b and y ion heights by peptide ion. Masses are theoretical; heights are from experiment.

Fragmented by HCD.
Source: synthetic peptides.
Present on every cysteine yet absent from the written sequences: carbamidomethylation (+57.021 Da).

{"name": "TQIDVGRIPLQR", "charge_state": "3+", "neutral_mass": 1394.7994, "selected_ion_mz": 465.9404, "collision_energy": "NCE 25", "MZ": [175.119,230.114,257.161,303.178,343.198,385.711,391.753,416.262,420.264,442.253,458.225,469.798,513.314,527.312,547.322,557.293,583.854,626.398,647.883,770.416,883.500], "int": [1,20,1,1,1,1,1,1,4,1,1,16,3,27,1,1,100,1,8,1,1], "assignment": ["y1+","b2+","y4++","y2+","b3+","b7++","y6++","y3+","y7++","b8++","b4+","y8++","y4+","y9++","b10++","b5+","y10++","y5+","y11++","b7+","b8+"]}

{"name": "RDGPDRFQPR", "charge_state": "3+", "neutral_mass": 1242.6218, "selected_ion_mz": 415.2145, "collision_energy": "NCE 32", "MZ": [136.589,175.119,272.135,272.172,274.153,329.157,349.172,352.204,400.230,409.717,422.707,426.210,458.243,486.754,535.262,541.237,544.268,547.299,844.406], "int": [2,18,26,29,1,25,17,60,15,2,8,4,5,100,12,41,45,33,1], "assignment": ["y2++","y1+","b2+","y2+","y4++","b3+","b6++","y5++","y3+","y6++","b7++","b4+","y7++","y8++","b9++","b5+","y9++","y4+","b7+"]}

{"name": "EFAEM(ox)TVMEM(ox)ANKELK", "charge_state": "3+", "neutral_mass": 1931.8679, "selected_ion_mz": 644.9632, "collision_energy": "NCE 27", "MZ": [147.113,260.197,277.118,348.155,425.229,489.750,517.334,555.270,604.804,655.328,702.414,728.846,793.367,828.886,849.450,978.492,1109.533], "int": [58,40,18,5,5,10,6,48,35,87,7,100,62,90,11,10,17], "assignment": ["y1+","y2+","b2+","b3+","y7++","y8++","y4+","y9++","y10++","y11++","y6+","y12++","y13++","y14++","y7+","y8+","y9+"]}

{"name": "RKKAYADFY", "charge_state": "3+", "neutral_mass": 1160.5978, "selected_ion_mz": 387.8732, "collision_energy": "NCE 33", "MZ": [182.081,207.153,242.671,285.203,324.203,329.150,359.722,413.298,417.235,484.335,490.769,647.399,718.436,833.463], "int": [100,1,2,5,12,2,32,8,48,17,14,20,35,26], "assignment": ["y1+","b3++","b4++","b2+","b5++","y2+","b6++","b3+","b7++","b4+","b8++","b5+","b6+","b7+"]}

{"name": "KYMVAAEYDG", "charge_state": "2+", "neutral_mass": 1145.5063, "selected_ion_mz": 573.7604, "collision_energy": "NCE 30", "MZ": [191.066,354.130,423.206,522.274,593.312,664.349,793.391,956.455], "int": [69,23,9,25,31,47,100,26], "assignment": ["y2+","y3+","b3+","b4+","b5+","b6+","b7+","b8+"]}

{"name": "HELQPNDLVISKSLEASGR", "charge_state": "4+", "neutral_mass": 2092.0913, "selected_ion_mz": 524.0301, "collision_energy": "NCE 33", "MZ": [175.119,232.140,254.629,267.109,319.172,380.193,390.210,417.691,424.235,467.751,508.251,519.252,524.293,529.290,573.828,630.370,632.336,687.872,687.883,719.368,744.904,793.431,834.374,847.463,934.495,947.458,1046.526,1047.579], "int": [5,4,1,26,8,19,25,12,32,52,100,26,97,2,52,10,29,12,12,97,4,2,43,17,47,11,2,11], "assignment": ["y1+","y2+","b4++","b2+","y3+","b3+","y4+","b7++","y8++","y9++","b4+","y5+","y10++","y15+++","y11++","y12++","y6+","b12++","y13++","y7+","y14++","y15++","b7+","y8+","y9+","b8+","b9+","y10+"]}

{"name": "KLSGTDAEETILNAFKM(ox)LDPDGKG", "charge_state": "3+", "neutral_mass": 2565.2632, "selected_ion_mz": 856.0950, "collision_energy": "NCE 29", "MZ": [204.134,242.186,261.156,329.218,376.183,466.222,473.235,487.287,488.742,516.746,562.276,573.288,588.262,597.795,602.314,629.830,654.816,673.352,686.851,701.346,711.358,722.370,802.394,818.424,848.382,931.437,933.469,976.477,982.985,990.011,1032.484,1040.499,1047.525,1091.023,1119.533,1123.545,1145.568,1153.565,1163.049,1182.075,1194.582,1219.591,1258.652,1308.625], "int": [8,13,34,4,3,3,100,2,2,5,3,2,8,3,9,4,3,3,5,3,5,12,7,3,8,8,4,7,4,5,15,5,62,3,6,6,15,11,23,5,4,12,4,5], "assignment": ["y2+","b2+","y3+","b3+","y4+","b9++","y5+","b5+","y9++","b10++","y10++","b11++","y6+","y11++","b6+","b12++","y12++","b7+","b13++","y7+","y13++","b14++","b8+","y15++","y8+","b9+","b17++","y9+","y18++","b18++","b10+","y19++","b19++","y20++","y21++","y10+","b11+","b21++","y22++","b22++","y11+","y23++","b12+","y12+"]}

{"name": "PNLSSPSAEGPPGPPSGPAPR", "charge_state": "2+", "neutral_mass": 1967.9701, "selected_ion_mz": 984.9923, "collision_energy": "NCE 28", "MZ": [175.119,212.103,272.172,325.187,412.219,440.262,497.283,499.251,515.277,584.315,681.368,683.336,735.870,754.373,778.421,822.902,835.442,879.444,883.416,932.495,940.437,1029.548,1037.490,1086.569,1191.564,1215.612,1286.649,1288.617,1373.681,1470.734,1472.702,1557.766,1644.798,1757.882], "int": [5,56,22,46,20,8,11,29,13,3,9,4,38,7,25,5,11,6,25,20,17,60,4,76,6,28,12,3,9,100,20,19,22,3], "assignment": ["y1+","b2+","y2+","b3+","b4+","y4+","y5+","b5+","y11++","y6+","y7+","b7+","y16++","b8+","y8+","y18++","y9+","y19++","b9+","y10+","b10+","y11+","b11+","y12+","b13+","y13+","y14+","b14+","y15+","y16+","b16+","y17+","y18+","y19+"]}

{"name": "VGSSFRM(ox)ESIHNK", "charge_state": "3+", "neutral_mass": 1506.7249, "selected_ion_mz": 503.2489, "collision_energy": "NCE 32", "MZ": [147.113,157.097,244.129,261.156,398.215,515.759,589.293,598.331,624.296,632.809,676.325,704.836], "int": [11,17,6,22,11,3,4,3,3,13,36,100], "assignment": ["y1+","b2+","b3+","y2+","y3+","y8++","y9++","y5+","b11++","y10++","y11++","y12++"]}

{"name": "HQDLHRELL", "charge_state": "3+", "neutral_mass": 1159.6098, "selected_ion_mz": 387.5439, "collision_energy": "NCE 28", "MZ": [132.102,245.186,266.125,316.151,334.198,381.152,390.740,394.202,448.253,458.723,494.236,512.283,515.265,530.330,631.295,667.389,895.500], "int": [43,8,26,5,74,100,57,22,4,84,20,5,30,53,3,42,3], "assignment": ["y1+","y2+","b2+","b5++","y5++","b3+","y6++","b6++","y7++","b7++","b4+","y8++","b8++","y4+","b5+","y5+","y7+"]}

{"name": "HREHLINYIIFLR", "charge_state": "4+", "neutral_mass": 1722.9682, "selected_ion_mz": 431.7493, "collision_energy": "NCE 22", "MZ": [175.119,218.139,274.681,288.203,300.831,337.180,393.722,435.271,450.744,532.275,548.355,588.817,645.359,661.440,673.353,786.437,900.480,1063.543], "int": [2,2,4,5,1,1,3,31,43,100,66,19,2,2,1,1,1,1], "assignment": ["y1+","y3++","y4++","y2+","b7+++","b5++","b6++","y3+","b7++","b8++","y4+","b9++","b10++","y5+","b5+","b6+","b7+","b8+"]}

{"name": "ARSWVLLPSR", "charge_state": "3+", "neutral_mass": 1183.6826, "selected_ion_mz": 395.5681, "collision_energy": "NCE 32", "MZ": [158.092,175.119,180.106,228.146,236.648,251.132,262.151,300.666,315.178,357.208,359.204,472.288,501.257,585.372,600.325,684.440,713.409,826.493], "int": [3,33,13,3,1,2,11,1,5,1,100,29,25,21,48,1,37,2], "assignment": ["b3++","y1+","y3++","b2+","y4++","b4++","y2+","b5++","b3+","b6++","y3+","y4+","b4+","y5+","b5+","y6+","b6+","b7+"]}